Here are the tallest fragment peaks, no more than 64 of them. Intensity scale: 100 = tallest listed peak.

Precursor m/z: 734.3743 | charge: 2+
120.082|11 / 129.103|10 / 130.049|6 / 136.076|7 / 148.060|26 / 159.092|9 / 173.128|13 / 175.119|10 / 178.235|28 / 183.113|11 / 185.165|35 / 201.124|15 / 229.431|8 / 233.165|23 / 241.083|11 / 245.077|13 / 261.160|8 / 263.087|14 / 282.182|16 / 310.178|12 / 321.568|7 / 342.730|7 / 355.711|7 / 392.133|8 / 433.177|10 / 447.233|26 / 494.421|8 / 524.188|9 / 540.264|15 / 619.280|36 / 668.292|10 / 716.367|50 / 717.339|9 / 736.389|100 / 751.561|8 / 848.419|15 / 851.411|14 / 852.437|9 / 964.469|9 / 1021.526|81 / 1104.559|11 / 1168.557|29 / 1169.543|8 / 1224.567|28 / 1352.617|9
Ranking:
1. VTVM[+15.9949]GLDPVTEYK	near certain, 99%
Modified residues: oxidation on M4
Calculated mass: 1466.7327 Da
Error: +0.9 ppm
Share of listed intensity explained: 46%
Residues whose order the peaks leave open: V1-T2, G5-L6, P8-V9, T10-E11, Y12-K13
What each peak is: 310.178: y2; 540.264: y4; 736.389: y6; 851.411: y7; 1021.526: y9; 1168.557: y10; 201.124: b2; 447.233: b4; 129.103: y1-H2O; 1104.559: y10-CH4SO; 183.113: b2-H2O; 282.182: b3-H2O; 173.128: a2; 433.177: M[+15.9949]GLD internal; 136.076: imm. Y

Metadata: The study's record names Spodoptera frugiperda and Trichoplusia ni. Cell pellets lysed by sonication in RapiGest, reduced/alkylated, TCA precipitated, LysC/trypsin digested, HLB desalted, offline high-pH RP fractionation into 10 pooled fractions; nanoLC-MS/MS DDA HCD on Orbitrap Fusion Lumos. Conditions of this sample: strain: High Five; material: cells; extract: tryptic peptides, high pH reversed-phase prefractionated; method: MaxQuant Andromeda peak list, HCD FTMS. Digested with trypsin. Multiply charged fragments may be listed at their singly charged m/z, since the data were charge-deconvoluted.